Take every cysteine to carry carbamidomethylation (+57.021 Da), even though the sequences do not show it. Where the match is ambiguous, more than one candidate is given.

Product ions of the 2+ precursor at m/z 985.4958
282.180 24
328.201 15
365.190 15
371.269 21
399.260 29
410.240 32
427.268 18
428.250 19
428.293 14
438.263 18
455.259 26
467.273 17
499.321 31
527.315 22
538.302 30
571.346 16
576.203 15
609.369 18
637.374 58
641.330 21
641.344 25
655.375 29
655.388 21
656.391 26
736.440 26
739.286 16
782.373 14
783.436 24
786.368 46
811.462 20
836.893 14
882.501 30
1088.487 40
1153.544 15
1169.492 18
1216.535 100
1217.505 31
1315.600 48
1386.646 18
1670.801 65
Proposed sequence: VTVVGAGAVGASCAEYIAM[+15.9949]K (confidence 99%)
PTMs: oxidation on M19 | Precursor mass error: +6.2 ppm | Bonds covered: 10 of 19 | Protein: Malate dehydrogenase (D1631_07460, A0A3M7LBH1) | Neutral mass: 1968.977 Da
Matched peaks: 1216.535 y11+ | 1670.801 y17+ | 637.374 b8-H2O+ | 1315.600 y12+ | 786.368 y16++ | 1088.487 y9+ | 499.321 a6+ | 882.501 b11+ | 399.260 b4+ | 655.375 b8+ | 736.440 b9-H2O+ | 282.180 b3-H2O+ | 527.315 b6+ | 641.330 y5+ | 811.462 b10+ | 438.263 b5-H2O+ | 1386.646 y13+ | 365.190 y3+

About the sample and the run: The biological material was derived from Chryseobacterium nematophagum. Enzyme: trypsin. For these measurements the instrument was timsTOF HT.